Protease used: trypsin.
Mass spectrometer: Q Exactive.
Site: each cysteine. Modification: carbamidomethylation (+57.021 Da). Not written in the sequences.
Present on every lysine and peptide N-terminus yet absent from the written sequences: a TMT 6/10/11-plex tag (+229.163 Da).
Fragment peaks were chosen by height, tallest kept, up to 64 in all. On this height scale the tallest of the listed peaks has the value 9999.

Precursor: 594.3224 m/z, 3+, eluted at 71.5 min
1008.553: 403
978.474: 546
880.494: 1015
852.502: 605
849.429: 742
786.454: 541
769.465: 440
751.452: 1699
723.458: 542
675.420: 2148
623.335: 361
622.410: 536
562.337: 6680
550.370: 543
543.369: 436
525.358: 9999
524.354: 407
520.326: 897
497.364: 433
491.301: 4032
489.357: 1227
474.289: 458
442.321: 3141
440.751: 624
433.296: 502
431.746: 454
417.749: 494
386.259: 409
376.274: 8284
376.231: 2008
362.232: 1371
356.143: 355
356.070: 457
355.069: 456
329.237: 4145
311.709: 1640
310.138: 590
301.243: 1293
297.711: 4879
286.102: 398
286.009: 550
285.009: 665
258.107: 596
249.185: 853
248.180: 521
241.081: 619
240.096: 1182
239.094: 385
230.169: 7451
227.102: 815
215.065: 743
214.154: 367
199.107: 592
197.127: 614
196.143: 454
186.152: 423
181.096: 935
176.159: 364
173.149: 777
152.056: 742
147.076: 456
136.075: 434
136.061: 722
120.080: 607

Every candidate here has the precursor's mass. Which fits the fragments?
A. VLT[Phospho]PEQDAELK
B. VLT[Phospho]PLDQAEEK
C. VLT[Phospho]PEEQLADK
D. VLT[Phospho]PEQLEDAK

C, namely VLT[Phospho]PEEQLADK. b and y ion matches: 6 for A, 4 for B, 9 for C and 6 for D.

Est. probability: 0.99
Marked peaks:
| m/z | ion |
|---|---|
| 199.11 | internal-PE-CO |
| 227.10 | internal-PE |
| 230.17 | whole tag |
| 240.10 | internal-EQ-H2O |
| 258.11 | internal-EQ |
| 301.24 | a1 |
| 329.24 | b1 |
| 356.14 | internal-PEE |
| 376.27 | y1 |
| 442.32 | b2 |
| 491.30 | y2 |
| 525.36 | b3-H3PO4 |
| 562.34 | y3 |
| 622.41 | b4-H3PO4 |
| 623.34 | b3 |
| 675.42 | y4 |
| 751.45 | b5-H3PO4 |
| 786.45 | y5-NH3 |
| 849.43 | b5 |
| 880.49 | b6-H3PO4 |
| 978.47 | b6 |
| 1008.55 | b7-H3PO4 |